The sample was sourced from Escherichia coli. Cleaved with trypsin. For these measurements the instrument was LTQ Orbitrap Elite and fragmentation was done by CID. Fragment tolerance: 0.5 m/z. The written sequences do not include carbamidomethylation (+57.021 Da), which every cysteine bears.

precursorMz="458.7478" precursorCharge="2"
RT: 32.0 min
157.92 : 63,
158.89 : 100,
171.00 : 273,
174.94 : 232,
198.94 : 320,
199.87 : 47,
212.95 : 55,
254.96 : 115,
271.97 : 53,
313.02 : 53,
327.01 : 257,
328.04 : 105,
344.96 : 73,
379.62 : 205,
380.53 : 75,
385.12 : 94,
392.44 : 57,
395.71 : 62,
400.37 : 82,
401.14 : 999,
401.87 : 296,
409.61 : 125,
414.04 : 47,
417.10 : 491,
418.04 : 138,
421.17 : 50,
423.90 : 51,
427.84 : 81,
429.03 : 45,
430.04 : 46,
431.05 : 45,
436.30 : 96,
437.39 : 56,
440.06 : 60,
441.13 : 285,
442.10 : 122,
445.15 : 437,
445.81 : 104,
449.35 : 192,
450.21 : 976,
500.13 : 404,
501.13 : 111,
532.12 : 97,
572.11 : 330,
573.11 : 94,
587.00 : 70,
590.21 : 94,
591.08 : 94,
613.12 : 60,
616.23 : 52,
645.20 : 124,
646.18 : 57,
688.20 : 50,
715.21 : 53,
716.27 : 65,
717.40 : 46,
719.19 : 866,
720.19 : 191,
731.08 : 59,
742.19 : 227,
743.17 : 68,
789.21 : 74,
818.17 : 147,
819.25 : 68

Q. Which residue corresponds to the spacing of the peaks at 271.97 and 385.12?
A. The distance between the peaks is 113.15, which fits the residue mass of leucine or isoleucine (L/I), 113.08.

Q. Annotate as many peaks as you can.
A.
157.92,y1-NH3
174.94,y1
254.96,b2-NH3
271.97,b2
385.12,b3
401.14,y6++
417.10,y3
418.04,y3 M+1
500.13,b4
501.13,b4 M+1
532.12,y4
613.12,b5
645.20,y5
646.18,y5 M+1
742.19,b6
743.17,b6 M+1

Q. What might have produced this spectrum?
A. DRIDLER
Est. probability: 99%

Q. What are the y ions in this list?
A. y1, y3, y4, y5 and y6.